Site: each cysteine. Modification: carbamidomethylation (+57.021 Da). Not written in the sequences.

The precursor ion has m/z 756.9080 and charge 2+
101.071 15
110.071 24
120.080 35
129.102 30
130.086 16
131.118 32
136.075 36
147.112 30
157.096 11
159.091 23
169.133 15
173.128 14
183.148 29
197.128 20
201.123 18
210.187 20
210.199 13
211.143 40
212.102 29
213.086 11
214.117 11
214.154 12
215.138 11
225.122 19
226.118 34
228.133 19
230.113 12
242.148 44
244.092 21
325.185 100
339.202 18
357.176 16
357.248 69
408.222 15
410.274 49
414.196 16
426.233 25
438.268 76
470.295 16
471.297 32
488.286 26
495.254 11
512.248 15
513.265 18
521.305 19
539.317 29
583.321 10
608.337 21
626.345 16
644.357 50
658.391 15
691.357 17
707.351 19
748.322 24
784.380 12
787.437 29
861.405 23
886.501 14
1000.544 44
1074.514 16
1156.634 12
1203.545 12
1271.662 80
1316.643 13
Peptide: IQDGVNVEAVMPLK
Probability correct: 0.99
Mods: none; Molecular formula: C66H113N17O21S; Theoretical neutral mass: 1511.8018 Da; Bonds covered: 10 of 13; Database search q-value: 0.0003; Protein: Protein mono-ADP-ribosyltransferase PARP12-like (LOC116300153, A0A6P8I9U6)
Peak assignments: 1271.662 = y12 | 357.248 = y3 | 242.148 = b2 | 1000.544 = y9 | 147.112 = y1 | 129.102 = y1-H2O | 787.437 = y7 | 488.286 = y4 | 225.122 = b2-NH3 | 513.265 = b5 | 691.357 = y13-H2O^2+ | 414.196 = b4 | 357.176 = b3 | 130.086 = y1-NH3 | 101.071 = Imm-Q | 658.391 = y6 | 886.501 = y8 | 1156.634 = y11 | 214.154 = a2 | 495.254 = b5-H2O

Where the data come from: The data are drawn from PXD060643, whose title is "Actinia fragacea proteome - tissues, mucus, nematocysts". Derived from Actinia fragacea. Recorded for this sample: extract: SDT buffer protein extract, trypsin digest. The proteins underwent trypsin digestion. Mass spectrometer used: Q Exactive HF.